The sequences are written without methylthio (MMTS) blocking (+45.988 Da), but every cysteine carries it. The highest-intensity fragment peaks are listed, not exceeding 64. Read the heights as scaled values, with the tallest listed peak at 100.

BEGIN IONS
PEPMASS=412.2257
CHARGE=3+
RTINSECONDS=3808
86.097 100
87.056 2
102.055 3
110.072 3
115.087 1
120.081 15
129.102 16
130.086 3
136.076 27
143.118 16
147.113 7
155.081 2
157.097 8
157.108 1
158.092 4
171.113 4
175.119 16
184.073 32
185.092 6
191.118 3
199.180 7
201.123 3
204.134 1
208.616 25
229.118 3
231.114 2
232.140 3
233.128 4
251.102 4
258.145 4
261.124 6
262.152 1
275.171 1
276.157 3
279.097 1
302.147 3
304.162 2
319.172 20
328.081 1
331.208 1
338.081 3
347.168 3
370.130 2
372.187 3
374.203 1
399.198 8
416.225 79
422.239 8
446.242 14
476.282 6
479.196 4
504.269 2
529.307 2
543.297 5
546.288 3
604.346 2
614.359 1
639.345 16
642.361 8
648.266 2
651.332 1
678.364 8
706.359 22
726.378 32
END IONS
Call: KVM(+15.99)APYLPGSR
Confidence: 99%
Other contenders: n/a
PTMs: oxidation on M3
Elemental formula: C55H91N15O15S
Calculated mass: 1233.6540 Da
Precursor mass error: +1.0 ppm
Explained intensity: 60%
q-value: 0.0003
Source protein: 26S proteasome regulatory subunit RPN2 (RPN2, P32565)
Location: 384-394
Organism: Saccharomyces cerevisiae
Neutral mass: 1233.655 Da
Identified fragments:
| m/z | ion |
|---|---|
| 86.097 | immonium L/I |
| 416.225 | y4 |
| 136.076 | immonium Y |
| 208.616 | y4 2+ |
| 706.359 | b6 |
| 319.172 | y3 |
| 175.119 | y1 |
| 446.242 | b4 |
| 642.361 | b6-CH4SO |
| 678.364 | a6 |
| 399.198 | y4-NH3 |
| 261.124 | PY internal |
| 543.297 | b5 |
| 233.128 | PY-CO internal |
| 158.092 | y1-NH3 |
| 479.196 | M(+15.99)APY internal |
| 302.147 | y3-NH3 |
| 529.307 | y5 |
| 155.081 | PG internal |
| 262.152 | y2 |
| 157.108 | y1-H2O |

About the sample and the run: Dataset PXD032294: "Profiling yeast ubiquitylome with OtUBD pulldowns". The origin of the sample is Saccharomyces cerevisiae. Conditions of this sample: material: whole cell lysate, affinity pulldown eluate; medium: YPD; time: mid-exponential phase. Digested with trypsin. The instrument was Q Exactive.